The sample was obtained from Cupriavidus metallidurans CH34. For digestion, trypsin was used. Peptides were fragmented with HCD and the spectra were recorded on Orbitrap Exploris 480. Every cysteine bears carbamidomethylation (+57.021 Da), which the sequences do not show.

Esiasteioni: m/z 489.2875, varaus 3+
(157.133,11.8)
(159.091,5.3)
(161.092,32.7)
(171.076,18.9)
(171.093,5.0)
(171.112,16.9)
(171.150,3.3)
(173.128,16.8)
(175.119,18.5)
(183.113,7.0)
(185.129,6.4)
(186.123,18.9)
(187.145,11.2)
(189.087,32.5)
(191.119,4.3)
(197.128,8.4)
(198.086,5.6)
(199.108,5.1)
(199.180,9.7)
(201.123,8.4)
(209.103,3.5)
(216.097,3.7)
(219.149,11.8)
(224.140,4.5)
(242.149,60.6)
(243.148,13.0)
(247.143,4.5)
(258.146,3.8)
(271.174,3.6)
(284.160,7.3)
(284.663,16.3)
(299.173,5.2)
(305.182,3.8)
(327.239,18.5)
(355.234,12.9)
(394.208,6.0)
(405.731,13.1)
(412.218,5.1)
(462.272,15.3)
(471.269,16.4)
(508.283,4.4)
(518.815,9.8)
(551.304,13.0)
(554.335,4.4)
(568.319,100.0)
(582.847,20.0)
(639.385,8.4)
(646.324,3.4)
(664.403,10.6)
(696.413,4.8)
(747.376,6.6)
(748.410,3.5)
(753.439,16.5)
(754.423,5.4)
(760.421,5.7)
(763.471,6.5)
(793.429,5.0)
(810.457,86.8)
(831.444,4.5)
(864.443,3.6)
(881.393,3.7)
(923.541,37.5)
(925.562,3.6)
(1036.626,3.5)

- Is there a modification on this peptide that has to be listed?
  Nope.

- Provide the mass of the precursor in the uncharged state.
  It is 1464.841 Da, since (m/z − 1.00728) × 3 gives that value.

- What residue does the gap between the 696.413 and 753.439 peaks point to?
  The match is glycine (G): gap 57.026, residue mass 57.021.

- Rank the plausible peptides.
  STLGAIIGGKPPQAR
Certainty: almost certain

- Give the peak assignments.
  568.319  y5
810.457  y8
242.149  LGA internal
923.541  y9
161.092  a2
189.087  b2
582.847  y12++
186.123  GK internal
171.076  b2-H2O
175.119  y1
171.112  LG internal
753.439  y7
471.269  y4
284.663  y5++
462.272  y9++
405.731  y8++
355.234  LGAI internal
157.133  AI-CO internal
518.815  y10++
639.385  y13++
284.160  b3-H2O
185.129  AI internal
394.208  PPQA internal
412.218  b5-H2O
793.429  y8-NH3
696.413  y6
554.335  y11++
1036.626  y10

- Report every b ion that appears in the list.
  b2.

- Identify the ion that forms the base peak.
  m/z 568.319, ion y5, the last 5 residues (PPQAR), charge 1+.

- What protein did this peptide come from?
  Dihydropteroate synthase (folP, Q1LLB0), residues 225 to 239.